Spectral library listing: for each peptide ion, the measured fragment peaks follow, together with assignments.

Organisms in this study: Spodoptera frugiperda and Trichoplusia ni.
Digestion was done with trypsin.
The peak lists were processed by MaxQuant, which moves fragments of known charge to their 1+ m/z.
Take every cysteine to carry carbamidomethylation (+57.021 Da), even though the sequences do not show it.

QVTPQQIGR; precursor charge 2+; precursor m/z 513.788
<peaks>
1) 120.0811,3
2) 126.0545,1
3) 129.1025,3
4) 145.4173,2
5) 147.1133,7
6) 150.0554,2
7) 157.0972,3
8) 159.1117,2
9) 160.0721,2
10) 169.1336,16
11) 182.1287,10
12) 183.1127,7
13) 185.0915,3
14) 197.1288,9
15) 200.1391,10 "a2"
16) 201.1039,2
17) 210.1237,4 "b2-H2O"
18) 214.0540,3
19) 219.0765,2
20) 219.1489,7
21) 226.1191,2
22) 228.1347,8 "b2"
23) 232.1401,3 "y2"
24) 248.1614,2
25) 249.0904,8
26) 251.1497,2
27) 265.9775,2
28) 302.1197,2
29) 311.1717,9 "b3-H2O"
30) 312.1549,4 "b3-NH3"
31) 320.1262,3
32) 322.1274,2
33) 341.1868,3 "y6-NH3^2+"
34) 345.2245,2 "y3"
35) 362.2043,2
36) 400.2261,7 "y7^2+"
37) 460.9854,2
38) 468.2538,3
39) 473.2846,3 "y4"
40) 479.2481,13
41) 592.3259,3
42) 593.3358,8
43) 601.3447,3 "y5"
44) 617.3629,3
45) 664.3309,2
46) 698.3958,88 "y6"
47) 706.4144,4
48) 732.3884,4
49) 755.4172,3
50) 776.4485,8
51) 777.4540,26
52) 799.4430,39 "y7"
53) 812.4269,3
54) 829.4429,77
55) 851.5721,2
56) 898.5179,2 "y8"
57) 926.4944,100
58) 1008.5610,30
</peaks>
Confidence: 0.99

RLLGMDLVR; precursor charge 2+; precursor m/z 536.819
<peaks>
1) 149.0453,2
2) 167.0557,3
3) 175.1192,4 "y1"
4) 239.0952,2
5) 281.0513,1
6) 299.0612,27
7) 344.9748,2
8) 359.0275,4
9) 387.2719,5 "y3"
10) 415.0359,10
11) 503.1061,1
12) 504.1074,2
13) 669.3370,1 "b6-NH3"
14) 686.3660,8 "b6"
15) 690.3618,1 "y6"
16) 799.4515,4 "b7"
17) 803.4491,2 "y7"
18) 844.4891,1
19) 870.5203,2 "a8"
20) 898.5164,3 "b8"
21) 916.5289,3 "y8"
22) 1013.5754,2
23) 1055.6057,11
24) 1072.6306,100 "p"
</peaks>
Confidence: 0.99

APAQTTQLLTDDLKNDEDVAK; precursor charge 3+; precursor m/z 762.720
<peaks>
1) 120.0809,9
2) 129.1026,49 "y1-H2O"
3) 130.0860,20 "y1-NH3"
4) 141.1025,61 "a2"
5) 147.1128,31 "y1"
6) 169.0974,60 "b2"
7) 175.1187,7
8) 200.1393,7 "y2-H2O"
9) 212.1039,7 "int(QT-H2O)"
10) 218.1502,42 "y2"
11) 230.1151,24 "int(QT)"
12) 240.1351,24 "b3"
13) 257.1623,23
14) 275.1733,7
15) 297.1570,28 "int(PAQ)"
16) 313.1523,8 "int(QTT-H2O)"
17) 317.2201,27 "y3"
18) 331.1642,8 "int(QTT)"
19) 343.1976,7 "int(TQL)"
20) 368.1965,8 "b4"
21) 376.1887,23
22) 388.2574,13
23) 459.7278,7 "y8^2+"
24) 469.2454,10 "b5"
25) 516.2770,11 "y9^2+"
26) 517.2985,8
27) 561.2966,12 "y5"
28) 573.7868,7 "y10^2+"
29) 627.3138,8 "int(PAQTTQ)"
30) 647.4319,8
31) 676.3190,9 "y6"
32) 677.0179,7
33) 681.8300,21 "y12^2+"
34) 698.3476,9 "b7"
35) 738.3768,9 "y13^2+"
36) 738.8677,10
37) 739.7208,12
38) 744.7866,9
39) 790.3486,40 "y7"
40) 791.3739,24
41) 795.4176,8
42) 811.4423,23 "b8"
43) 850.4275,9 "y15-NH3^2+"
44) 909.4768,26 "y16^2+"
45) 918.4619,42 "y8"
46) 950.9855,7 "y17-H2O^2+"
47) 951.9687,8
48) 959.9821,44 "y17^2+"
49) 961.0028,20
50) 1016.0070,13
51) 1024.0165,13 "y18^2+"
52) 1025.5040,8
53) 1027.5228,8
54) 1031.5574,12 "y9"
55) 1055.3477,7
56) 1146.5819,23 "y10"
57) 1261.6051,50 "y11"
58) 1362.6392,100 "y12"
59) 1475.7325,55 "y13"
60) 1588.8130,18 "y14"
61) 1989.6313,26
62) 2118.0806,58 "y19"
63) 2198.1050,16 "y20-NH3"
64) 2215.1301,50 "y20"
</peaks>
Confidence: 0.99

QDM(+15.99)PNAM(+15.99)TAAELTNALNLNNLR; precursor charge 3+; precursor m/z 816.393
<peaks>
1) 120.0808,5
2) 128.4070,4
3) 129.1024,4
4) 136.0753,21
5) 175.1185,18 "y1"
6) 178.2083,9
7) 201.0877,7 "int(AE)"
8) 244.0909,6 "b2"
9) 285.0119,6
10) 288.2039,6 "y2"
11) 299.0635,6
12) 323.0327,5
13) 327.1295,6 "b3-CH4SO"
14) 354.8002,6
15) 355.0687,25
16) 374.0998,20 "b3-NH3"
17) 391.1267,11 "b3"
18) 402.2482,5 "y3"
19) 404.1943,8
20) 461.1756,6
21) 487.6892,29
22) 496.6879,6
23) 516.2891,28 "y4"
24) 574.2335,11
25) 629.3730,30 "y5"
26) 649.2974,9
27) 656.2292,10 "b6-NH3"
28) 673.2642,11 "b6"
29) 743.4169,88 "y6"
30) 754.3793,6
31) 799.3707,10
32) 820.3013,6 "b7"
33) 856.4999,100 "y7"
34) 903.3329,54 "b8-H2O"
35) 927.5434,48 "y8"
36) 992.3705,7 "b9"
37) 1024.5380,8 "y9-NH3"
38) 1041.3547,6
39) 1041.5792,81 "y9"
40) 1063.4241,9 "b10"
41) 1125.5868,18 "y10-NH3"
42) 1142.6353,63 "y10"
43) 1143.6204,34
44) 1193.4613,7
45) 1255.7231,10 "y11"
46) 1296.2687,7
47) 1384.7904,8
48) 1455.7966,7 "y13"
49) 1464.7539,5
</peaks>
Confidence: 0.99

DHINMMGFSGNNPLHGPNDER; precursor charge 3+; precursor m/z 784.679
<peaks>
1) 120.0811,2 "imm F"
2) 147.2293,2
3) 155.0809,2 "int(GP)"
4) 166.0613,2
5) 172.1089,2
6) 175.1189,10 "y1"
7) 200.1029,3
8) 225.0984,8 "a2"
9) 228.1349,2 "int(IN)"
10) 235.0825,3 "b2-H2O"
11) 236.0674,7
12) 251.1506,2 "int(HI)"
13) 253.0934,100 "b2"
14) 296.1617,3
15) 304.1622,49 "y2"
16) 313.1871,4
17) 366.1764,24 "b3"
18) 393.1878,2
19) 412.6888,7 "y7^2+"
20) 450.2310,2
21) 453.3665,2
22) 463.1979,3 "b4-NH3"
23) 480.2228,11 "b4"
24) 501.2349,2
25) 505.2888,4
26) 517.7568,8 "y9^2+"
27) 521.2141,3
28) 596.7873,3
29) 611.2587,11 "b5"
30) 630.2883,15 "y5"
31) 670.2843,6 "y6-NH3"
32) 687.3065,72 "y6"
33) 708.2840,3 "b13^2+"
34) 742.3010,3 "b6"
35) 771.3316,2
36) 775.3914,3
37) 777.3588,2 "y14^2+"
38) 805.8727,8 "y15^2+"
39) 806.3618,7 "y7-H2O"
40) 824.3668,48 "y7"
41) 871.3909,3 "y16^2+"
42) 872.4213,2
43) 920.4488,3
44) 936.9119,4 "y17^2+"
45) 937.4414,10 "y8"
46) 946.4048,3 "b8"
47) 977.4137,3
48) 984.4722,8
49) 985.4334,9 "y18-NH3^2+"
50) 1017.4750,3 "y9-NH3"
51) 1027.5188,3
52) 1034.4937,42 "y9"
53) 1083.4912,3
54) 1120.5651,3
55) 1148.5345,3 "y10"
56) 1184.5892,4
57) 1204.5022,4 "b11"
58) 1255.5992,3
59) 1318.5314,7 "b12"
60) 1319.5890,4 "y12"
61) 1406.6538,4 "y13"
62) 1610.7535,6 "y15"
63) 1986.8601,31 "y18"
64) 2099.9480,10 "y19"
</peaks>
Confidence: 0.99